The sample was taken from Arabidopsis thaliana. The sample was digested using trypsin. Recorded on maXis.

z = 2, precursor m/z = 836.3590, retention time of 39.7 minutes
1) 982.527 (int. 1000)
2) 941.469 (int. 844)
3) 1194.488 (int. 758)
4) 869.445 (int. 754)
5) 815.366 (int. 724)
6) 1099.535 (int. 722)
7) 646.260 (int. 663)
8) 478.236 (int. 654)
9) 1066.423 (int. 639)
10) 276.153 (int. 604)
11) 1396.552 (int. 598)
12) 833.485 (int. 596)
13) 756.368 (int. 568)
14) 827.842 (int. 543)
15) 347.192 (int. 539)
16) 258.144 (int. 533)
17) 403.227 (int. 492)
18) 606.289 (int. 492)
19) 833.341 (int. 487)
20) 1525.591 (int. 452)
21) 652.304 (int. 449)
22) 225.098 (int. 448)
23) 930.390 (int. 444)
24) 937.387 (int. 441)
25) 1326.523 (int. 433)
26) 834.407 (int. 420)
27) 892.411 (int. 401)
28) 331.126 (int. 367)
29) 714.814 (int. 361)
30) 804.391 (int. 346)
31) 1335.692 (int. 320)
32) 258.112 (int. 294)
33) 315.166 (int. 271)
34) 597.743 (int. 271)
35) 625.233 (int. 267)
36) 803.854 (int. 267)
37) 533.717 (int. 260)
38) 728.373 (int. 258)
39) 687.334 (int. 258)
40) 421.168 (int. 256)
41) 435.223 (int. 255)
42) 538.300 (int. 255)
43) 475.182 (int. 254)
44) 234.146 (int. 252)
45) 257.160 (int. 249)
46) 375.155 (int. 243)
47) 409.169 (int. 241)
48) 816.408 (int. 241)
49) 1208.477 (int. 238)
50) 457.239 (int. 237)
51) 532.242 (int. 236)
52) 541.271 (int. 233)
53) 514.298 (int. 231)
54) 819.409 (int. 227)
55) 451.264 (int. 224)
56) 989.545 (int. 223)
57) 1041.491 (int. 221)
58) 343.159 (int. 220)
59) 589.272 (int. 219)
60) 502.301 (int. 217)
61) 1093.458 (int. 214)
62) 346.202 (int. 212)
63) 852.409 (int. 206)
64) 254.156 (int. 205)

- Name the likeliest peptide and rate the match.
  NEMRDQYEQMAEK
Probability: 99%

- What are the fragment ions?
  [(276.15, "y2 +EK"), (347.19, "y3 +A"), (478.24, "y4 +M"), (606.29, "y5 +Q"), (714.81, "y11++"), (646.26, "b5"), (937.39, "b7 +QY"), (1066.42, "b8 +E"), (533.72, "b8++"), (1194.49, "b9 +Q"), (597.74, "b9++"), (1396.55, "b11 +MA"), (1525.59, "b12 +E"), (258.14, "y2-H2O"), (589.27, "y5-NH3"), (827.84, "p-NH3++"), (421.17, "internal QYE")]

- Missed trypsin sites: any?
  Missed cleavage count: 1; located after R4.

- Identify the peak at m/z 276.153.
  The signal at m/z 276.153 corresponds to y2, namely the last 2 residues (EK), charge 1+.

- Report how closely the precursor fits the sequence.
  The expected m/z is 836.3587, making the error +0.4 ppm.